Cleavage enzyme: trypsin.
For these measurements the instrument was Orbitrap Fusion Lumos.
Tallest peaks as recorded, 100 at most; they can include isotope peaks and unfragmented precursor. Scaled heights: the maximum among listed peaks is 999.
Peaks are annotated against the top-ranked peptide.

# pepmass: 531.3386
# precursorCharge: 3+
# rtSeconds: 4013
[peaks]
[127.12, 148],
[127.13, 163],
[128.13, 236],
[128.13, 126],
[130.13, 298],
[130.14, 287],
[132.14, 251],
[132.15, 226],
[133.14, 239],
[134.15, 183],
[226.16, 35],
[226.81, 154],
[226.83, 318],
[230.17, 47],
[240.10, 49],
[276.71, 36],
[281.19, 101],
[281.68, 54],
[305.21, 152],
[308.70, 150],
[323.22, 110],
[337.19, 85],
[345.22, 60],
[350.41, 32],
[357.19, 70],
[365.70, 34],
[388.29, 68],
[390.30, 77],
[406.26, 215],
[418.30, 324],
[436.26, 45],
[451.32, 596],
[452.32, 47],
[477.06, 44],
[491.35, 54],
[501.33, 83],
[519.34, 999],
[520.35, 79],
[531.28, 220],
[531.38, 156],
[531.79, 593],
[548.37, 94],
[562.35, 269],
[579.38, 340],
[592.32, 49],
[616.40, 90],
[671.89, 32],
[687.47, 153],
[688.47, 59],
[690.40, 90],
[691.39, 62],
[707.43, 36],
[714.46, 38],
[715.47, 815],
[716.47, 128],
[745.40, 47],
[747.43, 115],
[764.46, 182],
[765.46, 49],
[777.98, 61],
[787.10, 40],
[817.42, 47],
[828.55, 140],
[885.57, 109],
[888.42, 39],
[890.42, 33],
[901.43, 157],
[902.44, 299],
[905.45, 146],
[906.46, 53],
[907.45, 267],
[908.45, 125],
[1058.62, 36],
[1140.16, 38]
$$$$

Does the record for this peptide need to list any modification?
Yes. On the peptide: a TMTpro tag on the N-terminus and a TMTpro tag on K9.

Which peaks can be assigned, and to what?
y1 +K[TMTpro] = 451.32; y1 2+ = 226.16; y2 +Q = 579.38; y3 +Q = 707.43; y4 +G = 764.46; b1 +[TMTpro]-T = 406.26; b2 +L = 519.34; b3 +P = 616.40; b4 +V = 715.47; b5 +L = 828.55; b6 +G = 885.57; y2-NH3 = 562.35; y2-NH3 2+ = 281.68; y3-NH3 = 690.40; y4-NH3 = 747.43; b2-H2O = 501.33; a2 = 491.35; a4 = 687.47; intact tag = 305.21; tag reporter = 127.12; tag reporter = 127.13; tag reporter = 128.13; tag reporter = 128.13; tag reporter = 130.13; tag reporter = 130.14; tag reporter = 132.14; tag reporter = 132.15; tag reporter = 133.14; tag reporter = 134.15; y1 isotope = 452.32; b2 isotope = 520.35; a4 isotope = 688.47; b4 isotope = 716.47; y4 isotope = 765.46

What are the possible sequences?
[TMTpro]-TLPVLGQQK[TMTpro]
Estimated confidence: confident

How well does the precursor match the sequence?
The calculated m/z equals 531.3391; accordingly, the error equals -0.9 ppm.